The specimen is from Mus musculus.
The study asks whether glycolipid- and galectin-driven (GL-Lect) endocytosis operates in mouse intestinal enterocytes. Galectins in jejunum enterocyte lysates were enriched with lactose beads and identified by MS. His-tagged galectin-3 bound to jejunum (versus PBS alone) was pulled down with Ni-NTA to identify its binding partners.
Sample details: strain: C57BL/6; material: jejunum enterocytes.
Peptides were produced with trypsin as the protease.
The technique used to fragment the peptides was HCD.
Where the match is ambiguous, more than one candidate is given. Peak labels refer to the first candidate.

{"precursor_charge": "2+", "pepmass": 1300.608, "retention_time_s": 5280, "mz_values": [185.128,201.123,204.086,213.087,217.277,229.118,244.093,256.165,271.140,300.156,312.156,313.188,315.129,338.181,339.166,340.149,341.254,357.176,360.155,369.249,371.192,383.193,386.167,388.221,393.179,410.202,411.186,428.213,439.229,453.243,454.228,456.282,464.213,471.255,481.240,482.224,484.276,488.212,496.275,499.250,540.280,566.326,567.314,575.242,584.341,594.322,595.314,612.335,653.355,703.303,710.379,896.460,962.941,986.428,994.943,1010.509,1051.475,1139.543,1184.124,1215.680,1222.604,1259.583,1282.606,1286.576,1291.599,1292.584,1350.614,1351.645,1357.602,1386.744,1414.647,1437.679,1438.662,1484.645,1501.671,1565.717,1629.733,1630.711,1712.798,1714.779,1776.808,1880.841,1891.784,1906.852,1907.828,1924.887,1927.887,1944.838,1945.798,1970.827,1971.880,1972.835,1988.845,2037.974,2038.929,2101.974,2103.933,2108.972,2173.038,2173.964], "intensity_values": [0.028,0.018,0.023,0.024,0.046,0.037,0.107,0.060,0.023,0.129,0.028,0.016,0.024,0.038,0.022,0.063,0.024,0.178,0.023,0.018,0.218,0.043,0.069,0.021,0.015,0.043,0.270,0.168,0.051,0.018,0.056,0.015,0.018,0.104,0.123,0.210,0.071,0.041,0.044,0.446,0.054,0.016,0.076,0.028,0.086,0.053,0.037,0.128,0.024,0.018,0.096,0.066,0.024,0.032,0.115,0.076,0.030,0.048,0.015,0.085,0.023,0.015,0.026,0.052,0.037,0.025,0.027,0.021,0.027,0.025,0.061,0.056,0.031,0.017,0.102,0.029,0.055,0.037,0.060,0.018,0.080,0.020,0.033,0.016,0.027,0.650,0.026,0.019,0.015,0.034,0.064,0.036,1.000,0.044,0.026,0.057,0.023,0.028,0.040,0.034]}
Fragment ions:
m/z 338.181: y2
m/z 439.229: y3
m/z 540.280: y4
m/z 653.355: y5
m/z 710.379: y6
m/z 896.460: y7
m/z 1010.509: y8
m/z 1139.543: y9
m/z 1286.576: y10
m/z 1357.602: y11
m/z 1414.647: y12
m/z 1501.671: y13
m/z 1629.733: y14
m/z 1776.808: y15
m/z 1988.845: y17
m/z 994.943: y17(2+)
m/z 2101.974: y18
m/z 1051.475: y18(2+)
m/z 2173.038: y19
m/z 244.093: b2
m/z 357.176: b3
m/z 428.213: b4
m/z 499.250: b5
m/z 612.335: b6
m/z 1437.679: y13-CH4SO
m/z 1484.645: y13-NH3
m/z 1712.798: y15-CH4SO
m/z 1924.887: y17-CH4SO
m/z 1971.880: y17-NH3
m/z 962.941: y17-CH4SO(2+)
m/z 986.428: y17-NH3(2+)
m/z 2037.974: y18-CH4SO
m/z 339.166: b3-H2O
m/z 340.149: b3-NH3
m/z 410.202: b4-H2O
m/z 411.186: b4-NH3
m/z 481.240: b5-H2O
m/z 482.224: b5-NH3
m/z 594.322: b6-H2O
m/z 595.314: b6-NH3
m/z 471.255: a5
m/z 584.341: a6
m/z 1291.599: parent-H2O(2+)
m/z 185.128: LA internal
m/z 201.123: DL-CO internal
m/z 213.087: PD internal
m/z 229.118: DL internal
m/z 256.165: LAA internal
m/z 300.156: DLA internal
m/z 360.155: PDF internal
m/z 369.249: LAAI internal
m/z 371.192: DLAA internal
m/z 488.212: PDFQ internal
m/z 575.242: PDFQS internal
ID: QDLAAIPDFQSGAM[Oxidation]ENWGLTTYR
Conf.: high
Alternative assignments: n/a
Modifications: oxidation on M14
Elemental formula: C114H170N30O38S
Monoisotopic mass: 2599.2013 Da
Share of listed intensity explained: 81%
Bond coverage: 19 of 22
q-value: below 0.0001